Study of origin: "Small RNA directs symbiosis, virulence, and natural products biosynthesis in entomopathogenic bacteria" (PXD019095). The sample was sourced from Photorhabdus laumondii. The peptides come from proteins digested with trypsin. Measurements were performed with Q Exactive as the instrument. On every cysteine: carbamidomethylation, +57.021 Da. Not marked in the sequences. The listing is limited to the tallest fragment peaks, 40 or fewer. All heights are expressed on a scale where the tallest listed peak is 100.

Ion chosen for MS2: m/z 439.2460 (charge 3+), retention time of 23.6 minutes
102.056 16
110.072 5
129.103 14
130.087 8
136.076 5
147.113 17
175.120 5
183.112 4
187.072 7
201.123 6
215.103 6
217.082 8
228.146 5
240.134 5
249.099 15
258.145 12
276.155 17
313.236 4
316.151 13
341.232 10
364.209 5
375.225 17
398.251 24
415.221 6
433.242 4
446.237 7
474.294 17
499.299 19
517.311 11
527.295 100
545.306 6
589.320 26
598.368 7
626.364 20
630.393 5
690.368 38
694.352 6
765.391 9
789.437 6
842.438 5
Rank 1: RAIGEVTDVVEK
Assignment confidence: 0.99
Modified residues: none; Elemental formula: C56H98N16O20; Monoisotopic mass: 1314.7143 Da; Bonds covered: 10 of 11; Species: Photorhabdus laumondii; Order not shown by the fragments: R1-A2
Peak labels:
ion	m/z
y1	147.113
y2	276.155
y3	375.225
y4	474.294
y5	589.320
y6	690.368
y7	789.437
b2	228.146
b3	341.232
b4	398.251
b5	527.295
b6	626.364
b7++	364.209
b8	842.438
y1-H2O	129.103
y1-NH3	130.087
y2-H2O	258.145
a3	313.236
a5	499.299
a6	598.368
prec-H2O+++	433.242
int VT-H2O	183.112
int GE	187.072
int VT	201.123
int DV	215.103
int TD	217.082
int VTD	316.151
int VTDV	415.221
immonium E	102.056